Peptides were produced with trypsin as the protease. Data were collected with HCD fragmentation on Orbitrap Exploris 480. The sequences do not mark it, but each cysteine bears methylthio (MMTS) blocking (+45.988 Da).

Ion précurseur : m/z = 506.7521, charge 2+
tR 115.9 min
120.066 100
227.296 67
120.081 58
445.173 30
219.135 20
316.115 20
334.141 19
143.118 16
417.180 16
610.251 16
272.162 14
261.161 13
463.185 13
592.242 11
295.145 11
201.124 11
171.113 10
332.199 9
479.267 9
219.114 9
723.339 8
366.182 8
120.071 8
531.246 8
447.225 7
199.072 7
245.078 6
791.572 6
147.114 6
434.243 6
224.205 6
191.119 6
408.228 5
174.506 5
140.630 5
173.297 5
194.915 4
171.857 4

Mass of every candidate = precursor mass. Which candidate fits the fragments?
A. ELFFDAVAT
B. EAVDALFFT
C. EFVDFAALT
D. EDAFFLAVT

Option D.

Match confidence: very strong, 99%
Fragment annotation: 120.066: y1 | 120.081: immonium F | 143.118: AV-CO internal | 171.113: AV internal | 191.119: AF-CO internal | 201.124: y2-H2O | 219.114: AF internal | 219.135: y2 | 245.078: b2 | 261.161: FL internal | 272.162: y3-H2O | 295.145: FF internal | 316.115: b3 | 332.199: FLA internal | 334.141: DAF internal | 366.182: AFF internal | 408.228: FFL internal | 445.173: b4-H2O | 463.185: b4 | 479.267: AFFL internal | 592.242: b5-H2O | 610.251: b5 | 723.339: b6